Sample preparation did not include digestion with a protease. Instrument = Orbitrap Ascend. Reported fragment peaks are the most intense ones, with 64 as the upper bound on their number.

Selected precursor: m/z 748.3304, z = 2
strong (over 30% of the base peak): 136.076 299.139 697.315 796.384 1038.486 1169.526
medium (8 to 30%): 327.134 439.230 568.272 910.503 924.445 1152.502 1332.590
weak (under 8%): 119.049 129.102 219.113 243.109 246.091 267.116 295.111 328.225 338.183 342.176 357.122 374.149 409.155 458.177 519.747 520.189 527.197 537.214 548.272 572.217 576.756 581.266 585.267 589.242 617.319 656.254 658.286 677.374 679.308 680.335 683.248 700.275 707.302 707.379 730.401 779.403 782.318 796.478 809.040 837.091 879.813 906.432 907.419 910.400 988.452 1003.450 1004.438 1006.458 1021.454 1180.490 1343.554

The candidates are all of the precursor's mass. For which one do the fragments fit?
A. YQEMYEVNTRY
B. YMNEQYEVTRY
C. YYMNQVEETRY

Candidate C, YYMNQVEETRY.

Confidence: almost certain
Matched peaks: imm. Y 136.076 | int NQ 243.109 | int MN 246.091 | int YM-CO 267.116 | int YM 295.111 | a2 299.139 | b2 327.134 | y2 338.183 | int NQV 342.176 | int MNQ 374.149 | int YMN 409.155 | y3 439.230 | b3 458.177 | y8^2+ 519.747 | int YMNQ 537.214 | y4 568.272 | b4 572.217 | y9-NH3^2+ 576.756 | y9^2+ 585.267 | y10-NH3^2+ 658.286 | y5-H2O 679.308 | b5-NH3 683.248 | y5 697.315 | b5 700.275 | b6-NH3 782.318 | y6 796.384 | y7-H2O 906.432 | y7-NH3 907.419 | y7 924.445 | y8-NH3 1021.454 | y8 1038.486 | y9-NH3 1152.502 | y9 1169.526 | y10 1332.590